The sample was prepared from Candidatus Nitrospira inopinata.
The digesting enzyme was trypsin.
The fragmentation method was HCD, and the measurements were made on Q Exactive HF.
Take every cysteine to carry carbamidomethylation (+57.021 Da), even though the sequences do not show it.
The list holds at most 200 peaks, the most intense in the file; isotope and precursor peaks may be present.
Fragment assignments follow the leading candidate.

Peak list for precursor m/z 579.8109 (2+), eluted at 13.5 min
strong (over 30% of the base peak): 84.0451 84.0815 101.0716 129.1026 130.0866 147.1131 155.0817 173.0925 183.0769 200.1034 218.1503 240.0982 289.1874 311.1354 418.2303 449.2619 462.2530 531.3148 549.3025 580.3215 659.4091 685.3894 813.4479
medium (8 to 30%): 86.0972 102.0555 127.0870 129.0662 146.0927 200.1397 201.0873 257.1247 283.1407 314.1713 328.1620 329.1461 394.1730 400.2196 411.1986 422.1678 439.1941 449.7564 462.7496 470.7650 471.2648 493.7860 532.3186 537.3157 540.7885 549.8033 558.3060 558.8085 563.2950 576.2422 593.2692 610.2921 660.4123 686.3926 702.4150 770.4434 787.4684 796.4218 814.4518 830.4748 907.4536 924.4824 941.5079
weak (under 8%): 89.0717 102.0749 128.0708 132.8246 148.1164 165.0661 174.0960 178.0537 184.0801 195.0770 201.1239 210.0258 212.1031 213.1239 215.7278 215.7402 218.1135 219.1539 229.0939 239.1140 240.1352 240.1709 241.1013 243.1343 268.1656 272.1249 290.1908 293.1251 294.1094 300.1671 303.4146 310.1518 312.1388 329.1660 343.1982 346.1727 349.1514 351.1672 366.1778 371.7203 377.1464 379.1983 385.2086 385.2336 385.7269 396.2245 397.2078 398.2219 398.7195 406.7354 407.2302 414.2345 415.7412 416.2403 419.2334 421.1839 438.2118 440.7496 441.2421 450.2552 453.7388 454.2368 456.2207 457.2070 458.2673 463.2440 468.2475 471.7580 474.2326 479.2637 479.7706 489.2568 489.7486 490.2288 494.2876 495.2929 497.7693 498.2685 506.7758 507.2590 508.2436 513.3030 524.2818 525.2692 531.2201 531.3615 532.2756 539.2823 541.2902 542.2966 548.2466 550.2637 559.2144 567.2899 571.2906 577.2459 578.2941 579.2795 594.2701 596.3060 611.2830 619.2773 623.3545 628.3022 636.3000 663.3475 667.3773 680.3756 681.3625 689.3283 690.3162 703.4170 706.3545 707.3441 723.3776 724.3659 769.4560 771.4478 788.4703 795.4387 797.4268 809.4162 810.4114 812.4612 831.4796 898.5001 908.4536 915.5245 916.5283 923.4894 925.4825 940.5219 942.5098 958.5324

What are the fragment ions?
147.11 [y1], 218.15 [y2], 289.19 [y3], 418.23 [y4], 531.31 [y5], 702.42 [y6], 830.47 [y7], 415.74 [y7 2+], 958.53 [y8], 479.77 [y8 2+], 201.09 [b2], 329.15 [b3], 457.21 [b4], 628.30 [b5], 129.10 [y1-H2O], 130.09 [y1-NH3], 200.14 [y2-H2O], 201.12 [y2-NH3], 400.22 [y4-H2O], 513.30 [y5-H2O], 685.39 [y6-NH3], 343.20 [y6-NH3 2+], 812.46 [y7-H2O], 813.45 [y7-NH3], 406.74 [y7-H2O 2+], 407.23 [y7-NH3 2+], 940.52 [y8-H2O], 941.51 [y8-NH3], 470.77 [y8-H2O 2+], 506.78 [y9-NH3 2+], 183.08 [b2-H2O], 311.14 [b3-H2O], 439.19 [b4-H2O], 610.29 [b5-H2O], 611.28 [b5-NH3], 723.38 [b6-H2O], 724.37 [b6-NH3], 102.06 [a1], 173.09 [a2], 200.10 [int. AQ], 243.13 [int. LE], 257.12 [int. QQ], 272.12 [int. EAA], 300.17 [int. QK(carb)], 314.17 [int. LEA], 328.16 [int. AQQ], 385.21 [int. LEAA], 396.22 [int. K(carb)LE-H2O], 414.23 [int. K(carb)LE], 542.30 [int. QK(carb)LE], 84.05 [immonium E-H2O], 84.08 [immonium K-NH3], 86.10 [immonium L/I], 101.07 [immonium Q], 102.07 [immonium Q M+1], 148.12 [y1 M+1], 174.10 [a2 M+1], 184.08 [b2-H2O M+1], 219.15 [y2 M+1], 290.19 [y3 M+1], 312.14 [b3-H2O M+1], 329.17 [int. AQQ M+1], 416.24 [y7 2+ M+1], 419.23 [y4 M+1], 471.26 [y8-H2O 2+ M+1], 532.32 [y5 M+1], 686.39 [y6-NH3 M+1], 703.42 [y6 M+1], 814.45 [y7-NH3 M+1], 831.48 [y7 M+1], 942.51 [y8-NH3 M+1]

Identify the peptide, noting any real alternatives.
EAQQK(carb)LEAAK (strong, 90%)

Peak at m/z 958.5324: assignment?
The signal at m/z 958.5324 is annotated y8: the last 8 residues (QQKLEAAK), charge 1+.

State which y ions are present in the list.
y1, y2, y3, y4, y5, y6, y7 and y8.

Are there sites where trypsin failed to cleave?
No site was missed.